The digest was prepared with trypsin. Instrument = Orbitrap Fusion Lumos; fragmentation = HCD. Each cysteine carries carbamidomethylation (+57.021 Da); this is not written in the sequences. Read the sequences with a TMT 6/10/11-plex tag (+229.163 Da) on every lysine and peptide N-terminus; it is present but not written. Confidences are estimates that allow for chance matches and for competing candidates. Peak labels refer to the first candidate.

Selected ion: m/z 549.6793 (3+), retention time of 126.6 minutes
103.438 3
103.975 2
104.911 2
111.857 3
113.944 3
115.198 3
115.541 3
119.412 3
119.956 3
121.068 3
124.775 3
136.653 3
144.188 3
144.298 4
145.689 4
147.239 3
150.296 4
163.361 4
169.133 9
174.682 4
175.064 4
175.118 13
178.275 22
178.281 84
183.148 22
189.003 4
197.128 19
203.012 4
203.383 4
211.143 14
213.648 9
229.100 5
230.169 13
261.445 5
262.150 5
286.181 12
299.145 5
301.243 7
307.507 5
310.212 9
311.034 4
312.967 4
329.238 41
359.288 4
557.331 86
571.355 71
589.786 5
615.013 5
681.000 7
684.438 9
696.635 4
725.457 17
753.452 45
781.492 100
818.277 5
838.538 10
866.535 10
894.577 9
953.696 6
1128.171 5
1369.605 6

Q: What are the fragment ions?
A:
m/z 175.12: y1
m/z 262.15: y2
m/z 571.36: y5
m/z 286.18: y5(2+)
m/z 684.44: y6
m/z 781.49: y7
m/z 894.58: y8
m/z 329.24: b1
m/z 557.33: b3
m/z 753.45: b5
m/z 866.54: b6
m/z 301.24: a1
m/z 725.46: a5
m/z 838.54: a6
m/z 169.13: int(PV-CO)
m/z 183.15: int(LP-CO)
m/z 197.13: int(PV)
m/z 211.14: int(LP)
m/z 229.10: int(PM)
m/z 310.21: int(PVL)
m/z 230.17: intact tag

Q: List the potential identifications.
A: VPMPVLPLPVLSR
Assignment confidence: firm, 99%

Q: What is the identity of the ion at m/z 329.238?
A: Peak at m/z 329.238, assigned b1: the first residue (V), charge 1+.

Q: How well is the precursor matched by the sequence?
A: Referenced to the computed m/z of 549.6791, the error is +0.3 ppm.